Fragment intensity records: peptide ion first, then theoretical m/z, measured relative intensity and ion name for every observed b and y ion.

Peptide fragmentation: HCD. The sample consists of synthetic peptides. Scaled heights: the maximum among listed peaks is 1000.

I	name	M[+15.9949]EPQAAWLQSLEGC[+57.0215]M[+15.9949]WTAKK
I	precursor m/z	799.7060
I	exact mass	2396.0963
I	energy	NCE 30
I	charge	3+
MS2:
  147.1128  203 y1
  275.2078  235 y2
  277.0853  817 b2
  346.2449  195 y3
  447.2926  162 y4
  499.2333  160 y8++
  633.3719  102 y5
  644.2708  204 b6
  663.8127  106 y11++
  784.3840  352 y13++
  830.3502  272 b7
  877.4236  315 y14++
  912.9422  191 y15++
  940.4379  116 y7
  943.4342  163 b8
  948.4608  458 y16++
  997.4594  607 y8
  1012.4901  194 y17++
  1061.0165  1000 y18++
  1126.5020  602 y9
  1239.5861  220 y10
  1326.6180  409 y11
  1454.6766  227 y12
  1567.7607  114 y13

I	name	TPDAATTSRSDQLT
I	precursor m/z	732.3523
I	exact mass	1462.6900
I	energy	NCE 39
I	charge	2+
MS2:
  120.0655  134 y1
  199.1077  446 b2
  233.1496  84 y2
  314.1347  1000 b3
  361.2082  10 y3
  385.1718  385 b4
  451.2223  6 b9++
  456.2089  123 b5
  552.2518  76 b11++
  557.2566  60 b6
  616.2811  23 b12++
  633.3021  7 y12++
  672.8231  13 b13++
  806.4003  172 y7
  901.4374  23 b9
  907.4479  295 y8
  988.4694  11 b10
  1008.4956  501 y9
  1079.5327  421 y10
  1103.4963  113 b11
  1150.5698  313 y11
  1231.5549  57 b12
  1265.5968  312 y12
  1362.6495  30 y13

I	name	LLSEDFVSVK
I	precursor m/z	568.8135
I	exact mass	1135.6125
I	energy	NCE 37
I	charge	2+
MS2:
  147.1128  258 y1
  227.1754  371 b2
  246.1812  123 y2
  314.2074  32 b3
  333.2133  770 y3
  432.2816  248 y4
  579.3501  271 y5
  694.3770  245 y6
  823.4196  151 y7
  910.4517  1000 y8
  1023.5357  156 y9

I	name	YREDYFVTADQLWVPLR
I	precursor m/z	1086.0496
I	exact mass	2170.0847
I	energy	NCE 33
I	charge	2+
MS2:
  175.1190  380 y1
  320.1717  114 b2
  385.2558  475 y3
  449.2143  71 b3
  484.3242  156 y4
  537.7482  24 b8++
  564.2413  1000 b4
  630.7802  40 b10++
  670.4035  116 y5
  694.8095  23 b11++
  727.3046  76 b5
  751.3515  42 b12++
  783.4875  73 y6
  844.3912  46 b13++
  874.3730  69 b6
  893.9254  14 b14++
  911.5461  979 y7
  973.4414  138 b7
  1004.5180  42 y16++
  1026.5731  107 y8
  1074.4891  55 b8
  1097.6102  133 y9
  1145.5262  41 b9
  1198.6578  311 y10
  1260.5531  688 b10
  1297.7263  216 y11
  1388.6117  73 b11
  1444.7947  208 y12
  1501.6958  134 b12
  1607.8580  444 y13
  1687.7751  85 b13
  1722.8850  77 y14
  1786.8435  112 b14
  1851.9276  91 y15
  1996.9803  41 b16

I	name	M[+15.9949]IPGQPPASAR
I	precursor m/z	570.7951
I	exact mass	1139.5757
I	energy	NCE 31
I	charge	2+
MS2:
  175.1190  16 y1
  246.1561  3 y2
  251.1426  14 y5++
  261.1267  116 b2
  299.6690  46 y6++
  333.1881  4 y3
  358.1795  8 b3
  363.6983  4 y7++
  415.2010  3 b4
  440.7354  341 y9++
  501.2780  45 y5
  543.2595  21 b5
  598.3307  495 y6
  726.3893  20 y7
  783.4108  71 y8
  880.4636  1000 y9
  993.5476  3 y10

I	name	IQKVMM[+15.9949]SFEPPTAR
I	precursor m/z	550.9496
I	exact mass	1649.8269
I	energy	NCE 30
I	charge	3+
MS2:
  175.1190  55 y1
  222.6319  43 y4++
  242.1499  113 b2
  246.1561  8 y2
  271.1583  362 y5++
  347.2037  17 y3
  370.2449  11 b3
  374.1982  9 b6++
  409.2138  14 y7++
  417.7142  19 b7++
  444.2565  240 y4
  469.3133  28 b4
  491.2484  13 b8++
  541.3093  1000 y5
  555.7698  10 b9++
  591.7678  5 y10++
  600.3538  16 b5
  641.3019  3 y11++
  670.3519  168 y6
  705.3494  82 y12++
  747.3892  19 b6
  769.3787  34 y13++
  817.4203  49 y7
  834.4212  30 b7
  904.4523  48 y8
  981.4896  15 b8
  1051.4877  10 y9
  1110.5322  17 b9
  1182.5282  10 y10
  1281.5966  4 y11

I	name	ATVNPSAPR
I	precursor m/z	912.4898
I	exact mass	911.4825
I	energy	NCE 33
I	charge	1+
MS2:
  175.1190  134 y1
  272.1717  964 y2
  343.2088  320 y3
  386.2034  701 b4
  483.2562  208 b5
  527.2936  1000 y5
  570.2882  133 b6
  641.3253  653 b7
  641.3365  653 y6